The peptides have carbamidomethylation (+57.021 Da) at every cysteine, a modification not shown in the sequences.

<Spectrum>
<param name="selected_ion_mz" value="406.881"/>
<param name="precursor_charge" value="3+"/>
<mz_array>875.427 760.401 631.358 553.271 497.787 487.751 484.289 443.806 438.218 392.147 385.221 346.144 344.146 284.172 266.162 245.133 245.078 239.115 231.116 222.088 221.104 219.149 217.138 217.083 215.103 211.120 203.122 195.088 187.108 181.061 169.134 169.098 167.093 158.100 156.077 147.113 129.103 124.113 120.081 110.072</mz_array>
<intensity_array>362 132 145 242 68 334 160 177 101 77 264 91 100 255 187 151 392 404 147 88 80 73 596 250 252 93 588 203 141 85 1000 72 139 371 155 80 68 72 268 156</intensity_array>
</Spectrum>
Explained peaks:
147.11: y1
284.17: y2
385.22: y3
484.29: y4
631.36: y5
760.40: y6
875.43: y7
438.22: y7++
487.75: y8++
553.27: y9++
245.13: b2
129.10: y1-H2O
266.16: y2-H2O
217.14: a2
344.15: int VDE
346.14: int MVD
392.15: int DEF
110.07: immonium H
120.08: immonium F
Match: LMVDEFVTHK
Est. probability: 0.99
Formula: C55H87N13O16S | Monoisotopic mass: 1217.6114 Da | Backbone bonds with an ion: 9 of 9 | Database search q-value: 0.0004 | Residues the ladder does not order: none

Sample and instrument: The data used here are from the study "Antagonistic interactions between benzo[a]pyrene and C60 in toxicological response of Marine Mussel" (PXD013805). The sample is from Mytilus galloprovincialis. Recorded for this sample: material: digestive gland. Proteins were proteolysed with trypsin. The peptides were measured on LTQ Orbitrap Velos.